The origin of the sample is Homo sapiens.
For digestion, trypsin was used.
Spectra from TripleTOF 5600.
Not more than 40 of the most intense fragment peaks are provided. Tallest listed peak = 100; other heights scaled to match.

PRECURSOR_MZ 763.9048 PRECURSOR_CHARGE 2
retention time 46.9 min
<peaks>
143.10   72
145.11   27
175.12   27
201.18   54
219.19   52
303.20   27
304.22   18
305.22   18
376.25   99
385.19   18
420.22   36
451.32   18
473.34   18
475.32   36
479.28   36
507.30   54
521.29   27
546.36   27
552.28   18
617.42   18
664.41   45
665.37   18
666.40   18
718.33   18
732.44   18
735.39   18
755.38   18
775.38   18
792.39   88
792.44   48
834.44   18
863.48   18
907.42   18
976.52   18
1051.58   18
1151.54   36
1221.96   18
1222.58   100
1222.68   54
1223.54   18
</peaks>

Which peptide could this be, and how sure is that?
(+304.21)-AMLDQLMGTSR, 99%

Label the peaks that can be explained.
y(1) at 175.12 | b(1) at 376.25 | y(4) at 420.22 | b(2) at 507.30 | b(4) at 735.39 | precursor-17^2 at 755.38 | y(7)-17 at 775.38 | y(7) at 792.39 | y(8) at 907.42 | b(6) at 976.52 | y(10) at 1151.54